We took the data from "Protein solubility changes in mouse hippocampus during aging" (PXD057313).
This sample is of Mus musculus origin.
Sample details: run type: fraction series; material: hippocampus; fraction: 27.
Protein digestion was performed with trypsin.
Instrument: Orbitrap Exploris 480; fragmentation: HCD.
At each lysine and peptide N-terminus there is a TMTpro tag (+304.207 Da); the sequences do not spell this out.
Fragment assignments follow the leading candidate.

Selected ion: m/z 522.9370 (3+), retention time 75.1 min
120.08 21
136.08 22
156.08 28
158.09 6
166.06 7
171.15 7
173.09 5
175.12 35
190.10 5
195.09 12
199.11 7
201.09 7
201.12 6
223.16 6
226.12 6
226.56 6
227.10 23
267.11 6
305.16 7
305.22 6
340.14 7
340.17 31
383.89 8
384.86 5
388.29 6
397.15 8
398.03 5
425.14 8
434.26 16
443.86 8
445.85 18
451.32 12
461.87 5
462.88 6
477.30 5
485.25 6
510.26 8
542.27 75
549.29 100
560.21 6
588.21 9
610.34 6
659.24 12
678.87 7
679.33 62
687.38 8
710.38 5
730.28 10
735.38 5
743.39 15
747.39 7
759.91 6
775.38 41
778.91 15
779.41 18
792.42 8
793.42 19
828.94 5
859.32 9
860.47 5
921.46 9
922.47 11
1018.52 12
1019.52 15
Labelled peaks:
- y1 +R, 175.12
- y3 +YF, 485.25
- y4 +G, 542.27
- y5 +H, 679.33
- y5++, 340.17
- y6 +I, 792.42
- y7 +E, 921.46
- y8 +P, 1018.52
- b1 +E, 434.26
- b2 +D, 549.29
- b4 +PE, 775.38
- y1-NH3, 158.09
- y2-NH3, 305.16
- a4, 747.39
- HG internal, 195.09
- PE-CO internal, 199.11
- PE internal, 227.10
- imm(F), 120.08
- imm(Y), 136.08
- whole tag, 305.22
- y8 iso1, 1019.52
Peptide call: EDPEIHGYFR - 99%
Formula: C65[13C]7H104N16[15N]2O21
Share of listed intensity explained: 58%
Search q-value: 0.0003
Source protein: Voltage-dependent L-type calcium channel subunit alpha-1D (Cacna1d, Q99246)